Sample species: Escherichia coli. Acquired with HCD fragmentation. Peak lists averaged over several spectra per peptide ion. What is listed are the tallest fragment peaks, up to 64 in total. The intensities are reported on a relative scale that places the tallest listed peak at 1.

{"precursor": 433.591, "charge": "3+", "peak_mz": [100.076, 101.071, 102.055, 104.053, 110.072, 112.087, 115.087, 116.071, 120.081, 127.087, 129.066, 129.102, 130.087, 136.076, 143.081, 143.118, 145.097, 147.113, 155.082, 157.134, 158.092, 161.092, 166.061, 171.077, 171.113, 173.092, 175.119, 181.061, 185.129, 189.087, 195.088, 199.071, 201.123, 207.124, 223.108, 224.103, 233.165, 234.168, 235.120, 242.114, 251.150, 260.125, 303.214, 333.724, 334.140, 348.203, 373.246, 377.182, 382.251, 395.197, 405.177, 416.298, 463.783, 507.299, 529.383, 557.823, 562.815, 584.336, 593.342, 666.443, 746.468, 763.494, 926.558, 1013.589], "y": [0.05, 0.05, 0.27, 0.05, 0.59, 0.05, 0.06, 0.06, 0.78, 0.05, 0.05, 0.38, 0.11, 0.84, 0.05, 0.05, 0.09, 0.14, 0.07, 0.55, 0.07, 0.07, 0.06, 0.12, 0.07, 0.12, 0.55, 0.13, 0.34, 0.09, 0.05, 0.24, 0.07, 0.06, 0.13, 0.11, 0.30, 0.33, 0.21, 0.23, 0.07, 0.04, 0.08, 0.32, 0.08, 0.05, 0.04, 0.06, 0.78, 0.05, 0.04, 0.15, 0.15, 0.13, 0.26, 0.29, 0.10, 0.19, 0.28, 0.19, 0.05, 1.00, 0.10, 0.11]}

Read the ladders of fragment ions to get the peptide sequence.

A precursor at m/z 433.591 with charge 3+ means a neutral mass of 1297.751 Da.

y series, reading in from the C-terminus, initial value water plus a proton (19.018):
y1 175.119: +156.101 = R
y2 303.214: +128.095 = K
y3 416.298: +113.084 = L/I
y4 529.383: +113.085 = L/I
y5 666.443: +137.060 = H
y6 763.494: +97.051 = P
y7 926.558: +163.064 = Y
y8 1013.589: +87.031 = S
Last y ion to MH+: 285.17 = residues not identified by this step

From these steps alone: (285.17 Da)SYPHLLKR. Read L as L or I.

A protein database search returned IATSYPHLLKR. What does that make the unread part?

IAT accounts for the 285.17 gap (calc. 285.169).
Calculated mass 1297.751 Da; observed 1297.751 Da.

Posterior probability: 0.99
Fragment matches:
| m/z | ion |
|---|---|
| 110.072 | imm H |
| 112.087 | imm R-NH3 |
| 136.076 | imm Y |
| 145.097 | int AT-CO |
| 155.082 | int AT-H2O |
| 157.134 | a2 |
| 158.092 | y1-NH3 |
| 161.092 | int TS-CO |
| 171.077 | int TS-H2O |
| 173.092 | int AT |
| 175.119 | y1 |
| 185.129 | b2 |
| 189.087 | int TS |
| 207.124 | int PH-CO |
| 235.120 | int PH |
| 242.114 | int ATS-H2O |
| 251.150 | int HL |
| 260.125 | int ATS |
| 303.214 | y2 |
| 333.724 | y5++ |
| 348.203 | int PHL |
| 382.251 | y6++ |
| 416.298 | y3 |
| 463.783 | y7++ |
| 507.299 | y8++ |
| 529.383 | y4 |
| 557.823 | y9++ |
| 584.336 | y10-H2O++ |
| 593.342 | y10++ |
| 666.443 | y5 |
| 746.468 | y6-NH3 |
| 763.494 | y6 |
| 926.558 | y7 |
| 1013.589 | y8 |